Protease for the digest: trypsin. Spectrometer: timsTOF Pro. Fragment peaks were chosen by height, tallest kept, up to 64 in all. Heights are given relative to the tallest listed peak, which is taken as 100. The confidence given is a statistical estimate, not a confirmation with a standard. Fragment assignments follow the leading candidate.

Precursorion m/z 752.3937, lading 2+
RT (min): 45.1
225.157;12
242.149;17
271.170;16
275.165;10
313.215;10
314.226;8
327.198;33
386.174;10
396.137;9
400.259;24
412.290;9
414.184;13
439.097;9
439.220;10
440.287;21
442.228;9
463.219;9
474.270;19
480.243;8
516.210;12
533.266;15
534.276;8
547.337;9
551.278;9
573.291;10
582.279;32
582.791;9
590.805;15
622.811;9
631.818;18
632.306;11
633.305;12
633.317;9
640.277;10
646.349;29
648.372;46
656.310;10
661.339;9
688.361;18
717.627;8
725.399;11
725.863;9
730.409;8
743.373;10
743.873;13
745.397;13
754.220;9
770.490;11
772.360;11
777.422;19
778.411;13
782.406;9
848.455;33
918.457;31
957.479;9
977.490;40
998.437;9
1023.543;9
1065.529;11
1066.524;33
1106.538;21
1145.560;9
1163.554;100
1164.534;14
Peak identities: 400.259 is y3, 547.337 is y4, 648.372 is y5, 777.422 is y6, 848.455 is y7, 977.490 is y8, 1106.538 is y9, 1163.554 is y10, 582.279 is y10++, 631.818 is y11++, 688.361 is y12++, 242.149 is b3, 656.310 is b7, 480.243 is y8-H2O++, 1145.560 is y10-H2O, 573.291 is y10-H2O++, 622.811 is y11-H2O++, 743.373 is p-H2O++, 743.873 is p-NH3++, 327.198 is int(GLVG)
Putative peptide: AGLVGEEAETFRPK
Confidence: strong, 90%
Mods: none
Calculated monoisotopic mass: 1502.7729 Da
Cleavages seen: 10 of 13
Neutral mass: 1502.773 Da
Specificity: one end was not made by the enzyme
Order not fixed by the main ion series: A1-G2, R12-K14